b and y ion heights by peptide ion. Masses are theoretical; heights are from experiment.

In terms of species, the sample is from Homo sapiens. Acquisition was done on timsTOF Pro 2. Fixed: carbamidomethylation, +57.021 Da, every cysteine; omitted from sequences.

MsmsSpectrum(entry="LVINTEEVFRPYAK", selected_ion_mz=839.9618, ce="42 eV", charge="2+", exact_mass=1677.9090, peaks={
    213.160: (34, "b2"),
    326.244: (40, "b3"),
    381.213: (18, "y3"),
    440.287: (31, "b4"),
    478.266: (24, "y4"),
    541.334: (9, "b5"),
    634.367: (70, "y5"),
    670.377: (15, "b6"),
    781.436: (52, "y6"),
    799.420: (53, "b7"),
    880.504: (100, "y7"),
    898.488: (9, "b8"),
    1009.547: (9, "y8"),
    1138.589: (19, "y9"),
    1201.658: (9, "b10"),
    1239.637: (17, "y10"),
    1353.680: (47, "y11"),
    1461.774: (36, "b12"),
    1466.764: (19, "y12"),
    1532.811: (9, "b13"),
    1565.832: (17, "y13")
})

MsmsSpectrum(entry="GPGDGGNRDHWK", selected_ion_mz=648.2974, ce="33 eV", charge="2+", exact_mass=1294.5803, peaks={
    333.192: (100, "y2"),
    470.251: (33, "y3"),
    912.443: (67, "y7"),
    969.465: (12, "y8"),
    1141.513: (11, "y10")
})

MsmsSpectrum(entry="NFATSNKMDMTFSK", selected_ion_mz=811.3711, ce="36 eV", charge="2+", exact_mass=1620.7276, peaks={
    635.278: (91, "b6"),
    728.328: (42, "y6"),
    763.373: (94, "b7"),
    859.369: (92, "y7"),
    894.414: (45, "b8"),
    1009.441: (49, "b9"),
    1140.481: (100, "b10")
})

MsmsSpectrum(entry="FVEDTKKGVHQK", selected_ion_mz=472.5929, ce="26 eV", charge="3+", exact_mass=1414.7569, peaks={
    463.283: (89, "y8++"),
    520.796: (100, "y9++"),
    568.320: (95, "y5"),
    585.317: (45, "y10++"),
    696.415: (26, "y6")
})

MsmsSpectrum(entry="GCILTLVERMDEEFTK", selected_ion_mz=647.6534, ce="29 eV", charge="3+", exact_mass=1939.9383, peaks={
    218.059: (26, "b2"),
    248.160: (31, "y2"),
    395.229: (84, "y3"),
    444.228: (9, "b4"),
    524.271: (9, "y4"),
    528.245: (26, "y8++"),
    592.766: (9, "y9++"),
    642.300: (31, "y10++"),
    653.314: (43, "y5"),
    698.842: (41, "y11++"),
    749.366: (73, "y12++"),
    768.341: (41, "y6"),
    805.908: (100, "y13++"),
    862.450: (60, "y14++"),
    1497.725: (24, "y12")
})

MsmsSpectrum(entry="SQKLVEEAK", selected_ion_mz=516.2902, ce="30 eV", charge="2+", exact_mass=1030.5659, peaks={
    218.150: (100, "y2"),
    457.277: (79, "b4"),
    476.235: (36, "y4"),
    575.304: (63, "y5"),
    685.388: (13, "b6"),
    688.388: (50, "y6"),
    816.483: (51, "y7")
})

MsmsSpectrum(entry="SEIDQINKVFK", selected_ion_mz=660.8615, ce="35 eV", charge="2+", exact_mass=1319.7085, peaks={
    217.082: (67, "b2"),
    294.181: (70, "y2"),
    330.166: (100, "b3"),
    521.345: (38, "y4"),
    635.388: (29, "y5"),
    748.472: (33, "y6"),
    876.530: (13, "y7"),
    991.557: (39, "y8"),
    1174.610: (14, "b10")
})

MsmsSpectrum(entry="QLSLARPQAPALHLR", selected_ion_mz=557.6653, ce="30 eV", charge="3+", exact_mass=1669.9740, peaks={
    242.150: (3, "b2"),
    288.203: (13, "y2"),
    305.195: (25, "y5++"),
    329.182: (5, "b3"),
    353.722: (25, "y6++"),
    389.240: (5, "y7++"),
    425.262: (35, "y3"),
    442.266: (12, "b4"),
    501.796: (9, "y9++"),
    538.346: (23, "y4"),
    579.846: (12, "y10++"),
    609.383: (41, "y5"),
    615.365: (44, "y11++"),
    671.907: (20, "y12++"),
    706.436: (55, "y6"),
    715.423: (100, "y13++"),
    766.457: (3, "b7"),
    771.965: (14, "y14++"),
    777.473: (13, "y7"),
    894.516: (10, "b8"),
    905.532: (11, "y8"),
    1002.584: (10, "y9"),
    1229.723: (9, "y11")
})

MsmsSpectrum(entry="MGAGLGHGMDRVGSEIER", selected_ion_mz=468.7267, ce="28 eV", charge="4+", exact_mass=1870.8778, peaks={
    473.259: (100, "y8++"),
    596.293: (37, "y10++"),
    624.804: (64, "y11++"),
    693.333: (31, "y12++"),
    721.844: (54, "y13++"),
    789.410: (55, "y7")
})